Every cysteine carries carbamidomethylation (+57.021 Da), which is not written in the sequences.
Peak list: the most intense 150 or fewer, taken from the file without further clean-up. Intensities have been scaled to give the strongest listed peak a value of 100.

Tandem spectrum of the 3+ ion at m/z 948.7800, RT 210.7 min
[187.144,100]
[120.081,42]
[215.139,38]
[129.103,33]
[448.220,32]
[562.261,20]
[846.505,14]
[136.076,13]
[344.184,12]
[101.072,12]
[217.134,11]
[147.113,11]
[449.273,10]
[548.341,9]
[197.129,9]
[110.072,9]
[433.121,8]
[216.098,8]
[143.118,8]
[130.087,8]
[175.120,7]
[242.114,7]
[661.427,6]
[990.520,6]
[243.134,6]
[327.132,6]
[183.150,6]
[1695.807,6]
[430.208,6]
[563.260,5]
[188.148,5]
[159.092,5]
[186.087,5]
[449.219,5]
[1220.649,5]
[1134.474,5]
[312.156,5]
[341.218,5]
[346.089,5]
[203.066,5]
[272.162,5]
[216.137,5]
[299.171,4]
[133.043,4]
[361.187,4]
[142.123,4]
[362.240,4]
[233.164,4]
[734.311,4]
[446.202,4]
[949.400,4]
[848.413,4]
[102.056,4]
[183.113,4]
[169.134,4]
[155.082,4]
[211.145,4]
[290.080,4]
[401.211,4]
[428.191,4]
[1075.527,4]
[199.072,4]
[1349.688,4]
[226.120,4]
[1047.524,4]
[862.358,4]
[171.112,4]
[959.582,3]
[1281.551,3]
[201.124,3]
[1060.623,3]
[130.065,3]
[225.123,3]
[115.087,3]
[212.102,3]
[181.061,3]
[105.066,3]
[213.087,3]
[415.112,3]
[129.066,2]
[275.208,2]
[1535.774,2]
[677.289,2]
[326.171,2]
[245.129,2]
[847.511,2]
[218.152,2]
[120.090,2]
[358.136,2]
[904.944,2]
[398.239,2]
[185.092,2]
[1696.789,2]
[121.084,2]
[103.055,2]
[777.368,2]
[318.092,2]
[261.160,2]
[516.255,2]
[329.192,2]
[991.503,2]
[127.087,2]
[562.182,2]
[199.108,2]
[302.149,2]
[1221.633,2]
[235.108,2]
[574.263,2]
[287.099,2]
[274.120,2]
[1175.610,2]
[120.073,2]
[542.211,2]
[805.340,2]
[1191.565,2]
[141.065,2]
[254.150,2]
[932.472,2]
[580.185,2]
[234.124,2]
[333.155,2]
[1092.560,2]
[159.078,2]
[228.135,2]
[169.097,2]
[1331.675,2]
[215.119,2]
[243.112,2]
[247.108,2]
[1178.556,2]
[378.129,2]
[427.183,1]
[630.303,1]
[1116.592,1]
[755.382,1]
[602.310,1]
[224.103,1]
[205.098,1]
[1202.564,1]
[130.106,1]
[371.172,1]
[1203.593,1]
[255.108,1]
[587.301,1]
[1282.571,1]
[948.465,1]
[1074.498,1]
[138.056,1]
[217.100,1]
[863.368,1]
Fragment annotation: 147.113 -> y1 +K, 275.208 -> y2 +K, 362.240 -> y3 +S, 449.273 -> y4 +S, 548.341 -> y5 +V, 661.427 -> y6 +I, 846.505 -> y8 +GQ, 959.582 -> y9 +L, 1060.623 -> y10 +T, 755.382 -> y13^2 +CEC, 1695.807 -> y15 +GE, 848.413 -> y15^2, 904.944 -> y16^2 +L, 215.139 -> b2 +TI, 344.184 -> b3 +E, 129.103 -> y1-H2O, 130.087 -> y1-NH3, 216.137 -> y4-H2O^2, 197.129 -> b2-H2O, 326.171 -> b3-H2O, 187.144 -> a2, 143.118 -> int LG-CO, 171.112 -> int LG, 183.113 -> int LS-H2O, 186.087 -> int GQ, 201.124 -> int LS, 203.066 -> int SD, 225.123 -> int IE-H2O, 233.164 -> int FL-CO, 243.134 -> int IE, 254.150 -> int TLG-H2O, 261.160 -> int FL, 272.162 -> int TLG, 290.080 -> int EC, 299.171 -> int LGQ, 318.092 -> int SDD, 341.218 -> int QIV, 346.089 -> int DDD, 378.129 -> int DDF, 398.239 -> int GQIV, 433.121 -> int SDDD, 101.072 -> Imm-Q, 102.056 -> Imm-E, 120.081 -> Imm-F, 133.043 -> Imm-C(cam), 121.084 -> Imm-F isotope, 130.106 -> y1-H2O isotope, 188.148 -> a2 isotope, 847.511 -> y8 isotope
Best hit: TIELSDDDFLGECECTLGQIVSSKK (firm, 99%)
Formula: C119H194N30O46S2 | Theoretical neutral mass: 2843.3205 Da | Share of listed intensity explained: 56% | Source protein: Copine-3 (CPNE3, O75131) | Protein's organism: Homo sapiens | Neutral mass: 2843.318 Da

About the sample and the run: The material is from Homo sapiens. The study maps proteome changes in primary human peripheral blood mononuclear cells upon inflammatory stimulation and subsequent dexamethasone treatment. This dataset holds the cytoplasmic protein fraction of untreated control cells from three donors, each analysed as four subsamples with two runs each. PBMCs cultured untreated; cytoplasmic protein fraction isolated, digested and analysed by LC-MS/MS on a Q Exactive high-resolution mass spectrometer. Conditions of this sample: material: peripheral blood mononuclear cells; treatment: untreated control; extract: cytoplasmic proteins; method: LC-MS/MS, Q Exactive. Proteolytic enzyme: trypsin. The peptide ions were fragmented by HCD.